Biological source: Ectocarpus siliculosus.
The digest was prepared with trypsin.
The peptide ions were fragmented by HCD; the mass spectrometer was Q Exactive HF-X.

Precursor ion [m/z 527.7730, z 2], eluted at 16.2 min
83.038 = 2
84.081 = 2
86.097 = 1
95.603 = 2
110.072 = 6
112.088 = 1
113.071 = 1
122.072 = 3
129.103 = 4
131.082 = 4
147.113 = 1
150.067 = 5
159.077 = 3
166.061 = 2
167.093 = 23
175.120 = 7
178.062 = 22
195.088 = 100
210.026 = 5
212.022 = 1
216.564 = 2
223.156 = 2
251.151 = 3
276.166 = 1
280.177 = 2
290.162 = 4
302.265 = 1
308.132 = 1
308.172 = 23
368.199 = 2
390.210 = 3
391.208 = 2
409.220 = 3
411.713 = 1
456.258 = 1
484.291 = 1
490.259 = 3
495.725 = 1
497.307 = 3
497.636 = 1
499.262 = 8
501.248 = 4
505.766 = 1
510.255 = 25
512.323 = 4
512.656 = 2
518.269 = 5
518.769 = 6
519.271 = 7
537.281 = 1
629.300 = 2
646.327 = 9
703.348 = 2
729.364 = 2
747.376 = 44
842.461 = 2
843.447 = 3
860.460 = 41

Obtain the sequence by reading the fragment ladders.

The precursor at m/z 527.7730, charge 2+, has a neutral mass of 1053.531 Da.

y series from the C-terminal end, starting value H2O + H+ (19.018):
y1 175.120: +156.102 = R
y2 276.166: +101.046 = T
y3 390.210: +114.044 = N
y4 518.269: +128.059 = Q
y5 646.327: +128.058 = Q
y6 747.376: +101.049 = T
y7 860.460: +113.084 = L/I
Gap from the last y ion to MH+: 194.08 = a mass that would fit G + H

b ions, from the N-terminus, starting at a proton (1.007):
b2 195.088: +194.081 = a mass that would fit G + H
b3 308.172: +113.084 = L/I
b4 409.220: +101.048 = T
b5 537.281: +128.061 = Q

The steps fix [194.081]LTQQNTR, where a mass stands for residues that they leave open. L is written for L/I.

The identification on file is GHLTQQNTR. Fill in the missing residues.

GH accounts for the 194.081 gap (calc. 194.080).
The peptide's calculated mass is 1053.532 Da.

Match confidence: 99%
Annotated peaks: 175.120: y1+, 276.166: y2+, 390.210: y3+, 518.269: y4+, 646.327: y5+, 747.376: y6+, 860.460: y7+, 499.262: y8++, 195.088: b2+, 308.172: b3+, 409.220: b4+, 537.281: b5+, 501.248: y4-NH3+, 629.300: y5-NH3+, 729.364: y6-H2O+, 490.259: y8-H2O++, 290.162: b3-H2O+, 391.208: b4-H2O+, 519.271: b5-H2O+, 167.093: a2+, 280.177: a3+, 518.769: precursor-H2O++, 223.156: int HL-CO, 251.151: int HL, 86.097: imm(L/I), 110.072: imm(H), 112.088: imm(R-NH3)